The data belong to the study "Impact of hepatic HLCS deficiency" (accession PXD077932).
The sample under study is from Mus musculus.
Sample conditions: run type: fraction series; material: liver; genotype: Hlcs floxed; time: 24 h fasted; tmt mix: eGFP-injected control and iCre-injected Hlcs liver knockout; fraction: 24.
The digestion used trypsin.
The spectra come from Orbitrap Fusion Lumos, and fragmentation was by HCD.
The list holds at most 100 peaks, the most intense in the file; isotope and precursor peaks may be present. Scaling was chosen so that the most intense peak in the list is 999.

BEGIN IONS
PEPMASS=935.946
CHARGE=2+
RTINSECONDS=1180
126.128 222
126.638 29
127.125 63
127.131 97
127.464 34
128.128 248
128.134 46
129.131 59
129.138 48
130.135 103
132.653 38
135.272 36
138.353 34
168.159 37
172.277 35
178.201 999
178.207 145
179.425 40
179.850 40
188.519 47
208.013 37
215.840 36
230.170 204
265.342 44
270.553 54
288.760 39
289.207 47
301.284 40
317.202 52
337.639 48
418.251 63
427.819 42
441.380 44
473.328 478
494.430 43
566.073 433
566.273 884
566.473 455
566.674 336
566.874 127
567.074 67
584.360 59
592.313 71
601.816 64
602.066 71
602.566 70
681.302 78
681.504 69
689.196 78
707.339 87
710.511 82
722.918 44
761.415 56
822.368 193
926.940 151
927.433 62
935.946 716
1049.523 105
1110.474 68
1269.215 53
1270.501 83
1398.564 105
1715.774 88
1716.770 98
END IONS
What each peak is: y2 +PK[+229.1629] (473.328) | y4 +C[+57.0215]Q (761.415) | y7 +NSS (1049.523) | b1 +[+229.1629]-S (317.202) | b2 +T (418.251) | b4 +SS (592.313) | b5 +D (707.339) | b6 +D (822.368) | b9 +NSS (1110.474) | b10 +C[+57.0215] (1270.501) | b11 +Q (1398.564) | y3-NH3 (584.360) | a1 (289.207) | p-H2O^2+ (926.940) | p^2+ (935.946) | whole tag (230.170) | tag reporter (126.128) | tag reporter (127.125) | tag reporter (127.131) | tag reporter (128.128) | tag reporter (128.134) | tag reporter (129.131) | tag reporter (129.138) | tag reporter (130.135) | p-H2O^2+ M+1 (927.433)
Sequence: [+229.1629]-STSSDDNSSC[+57.0215]QPK[+229.1629]
Estimated probability: 0.99
Chemical formula: C68[13C]8H125N19[15N]2O31S; Monoisotopic mass: 1869.8780 Da; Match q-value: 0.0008; Protein: Transcobalamin-2 (Tcn2, O88968); Protein positions: 87-99; Observed mass: 1869.877 Da